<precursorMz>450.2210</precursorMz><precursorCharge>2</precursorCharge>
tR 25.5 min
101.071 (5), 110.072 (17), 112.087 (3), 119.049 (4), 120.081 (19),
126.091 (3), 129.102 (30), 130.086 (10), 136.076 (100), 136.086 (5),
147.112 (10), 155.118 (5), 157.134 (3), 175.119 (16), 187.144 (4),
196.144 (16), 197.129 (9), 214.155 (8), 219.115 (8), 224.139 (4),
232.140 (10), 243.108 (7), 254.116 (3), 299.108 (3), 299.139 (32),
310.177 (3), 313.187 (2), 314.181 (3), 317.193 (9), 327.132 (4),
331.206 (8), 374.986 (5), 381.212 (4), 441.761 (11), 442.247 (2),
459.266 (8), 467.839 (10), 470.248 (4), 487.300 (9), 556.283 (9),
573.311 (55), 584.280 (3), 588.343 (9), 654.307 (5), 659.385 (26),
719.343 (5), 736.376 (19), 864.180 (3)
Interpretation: YYNQVGR, 99%
Error: -2.5 ppm | Bonds covered: 6 of 6 | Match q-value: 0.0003 | From protein: Ferrochelatase, mitochondrial (FECH, P22830) | Precursor neutral mass: 898.427 Da
What each peak is:
ion	m/z
immonium Q	101.071
immonium R-NH3	112.087
immonium Y	136.076
y1	175.119
y2	232.140
internal NQ	243.108
a2	299.139
y3-NH3	314.181
b2	327.132
y3	331.206
y4-NH3	442.247
y4	459.266
y5-NH3	556.283
y5	573.311
y6-NH3	719.343
y6	736.376

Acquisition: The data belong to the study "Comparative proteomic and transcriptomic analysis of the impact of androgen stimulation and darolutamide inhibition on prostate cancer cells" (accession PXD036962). The sample originates from Homo sapiens. The sample: strain: VCaP; material: prostate cancer cell line. Enzyme used for proteolysis: trypsin. Instrument: Q Exactive Plus; fragmentation: HCD.